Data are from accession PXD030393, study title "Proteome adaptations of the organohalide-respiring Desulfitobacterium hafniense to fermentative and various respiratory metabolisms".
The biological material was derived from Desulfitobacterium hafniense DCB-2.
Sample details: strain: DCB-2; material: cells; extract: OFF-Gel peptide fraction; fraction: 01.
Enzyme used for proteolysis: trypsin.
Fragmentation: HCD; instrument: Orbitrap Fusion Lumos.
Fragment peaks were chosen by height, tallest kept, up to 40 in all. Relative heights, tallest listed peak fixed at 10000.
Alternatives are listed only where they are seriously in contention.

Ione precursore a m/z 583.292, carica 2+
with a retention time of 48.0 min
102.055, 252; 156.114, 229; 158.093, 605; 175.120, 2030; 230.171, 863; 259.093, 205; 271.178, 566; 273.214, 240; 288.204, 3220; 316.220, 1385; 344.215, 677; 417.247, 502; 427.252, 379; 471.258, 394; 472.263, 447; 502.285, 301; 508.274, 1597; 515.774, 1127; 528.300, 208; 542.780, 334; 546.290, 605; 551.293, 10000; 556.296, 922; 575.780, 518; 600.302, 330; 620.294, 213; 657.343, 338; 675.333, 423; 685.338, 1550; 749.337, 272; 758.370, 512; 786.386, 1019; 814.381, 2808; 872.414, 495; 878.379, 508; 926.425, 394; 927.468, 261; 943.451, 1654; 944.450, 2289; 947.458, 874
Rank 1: [+229.1629]-NM[+15.9949]EEELR (high, 99%)
Modified residues: a TMT 6/10/11-plex tag on the N-terminus and oxidation on M2
Monoisotopic mass: 1164.5648 Da
Backbone bonds with an ion: 6 of 6
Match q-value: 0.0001
Source protein: Transcriptional regulator, BadM/Rrf2 family (Dhaf_0818, B8FWZ5)
Peaks accounted for: 102.055 -> imm E, 158.093 -> y1-NH3, 175.120 -> y1, 230.171 -> cleaved tag, 271.178 -> y2-NH3, 288.204 -> y2, 316.220 -> a1, 344.215 -> b1, 417.247 -> y3, 427.252 -> b2-CH4SO, 546.290 -> y4, 551.293 -> prec-CH4SO++, 556.296 -> b3-CH4SO, 620.294 -> b3, 675.333 -> y5, 685.338 -> b4-CH4SO, 749.337 -> b4, 758.370 -> y6-CH4SO, 814.381 -> b5-CH4SO, 878.379 -> b5, 927.468 -> b6-CH4SO